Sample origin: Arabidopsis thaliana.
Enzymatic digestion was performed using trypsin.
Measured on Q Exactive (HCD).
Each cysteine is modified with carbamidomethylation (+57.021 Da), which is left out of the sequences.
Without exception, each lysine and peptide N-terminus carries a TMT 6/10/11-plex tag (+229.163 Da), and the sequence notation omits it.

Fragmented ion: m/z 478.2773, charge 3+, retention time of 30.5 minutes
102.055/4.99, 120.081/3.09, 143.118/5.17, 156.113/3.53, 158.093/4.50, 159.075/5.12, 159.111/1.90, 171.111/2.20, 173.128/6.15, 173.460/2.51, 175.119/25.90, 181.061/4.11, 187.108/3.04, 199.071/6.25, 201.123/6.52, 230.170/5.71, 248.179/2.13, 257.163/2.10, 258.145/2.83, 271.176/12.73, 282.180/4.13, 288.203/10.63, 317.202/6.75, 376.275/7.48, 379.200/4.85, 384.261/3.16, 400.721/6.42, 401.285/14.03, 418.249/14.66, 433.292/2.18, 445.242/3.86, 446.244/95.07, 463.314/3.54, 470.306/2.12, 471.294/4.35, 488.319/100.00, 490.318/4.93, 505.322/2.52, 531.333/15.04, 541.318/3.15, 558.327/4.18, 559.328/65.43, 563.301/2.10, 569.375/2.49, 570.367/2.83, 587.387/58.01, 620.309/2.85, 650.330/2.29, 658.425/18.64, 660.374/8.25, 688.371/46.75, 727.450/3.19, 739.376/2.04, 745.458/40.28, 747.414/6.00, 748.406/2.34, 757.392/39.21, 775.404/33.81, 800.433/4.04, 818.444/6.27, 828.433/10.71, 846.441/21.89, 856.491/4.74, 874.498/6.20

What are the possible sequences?
SEIESAVSLLR
How sure: very high, 99%

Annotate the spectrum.
175.119 (y1+), 288.203 (y2+), 401.285 (y3+), 488.319 (y4+), 587.387 (y5+), 658.425 (y6+), 745.458 (y7+), 874.498 (y8+), 317.202 (b1+), 446.244 (b2+), 559.328 (b3+), 688.371 (b4+), 775.404 (b5+), 846.441 (b6+), 158.093 (y1-NH3+), 271.176 (y2-NH3+), 384.261 (y3-NH3+), 470.306 (y4-H2O+), 471.294 (y4-NH3+), 569.375 (y5-H2O+), 727.450 (y7-H2O+), 856.491 (y8-H2O+), 541.318 (b3-H2O+), 757.392 (b5-H2O+), 828.433 (b6-H2O+), 418.249 (a2+), 531.333 (a3+), 660.374 (a4+), 818.444 (a6+), 143.118 (internal AV-CO), 159.075 (internal SA), 159.111 (internal VS-CO), 171.111 (internal AV), 173.128 (internal SL-CO), 187.108 (internal VS), 201.123 (internal SL), 258.145 (internal SAV), 102.055 (imm. E), 230.170 (tag ion)

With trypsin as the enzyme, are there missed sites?
Zero missed sites.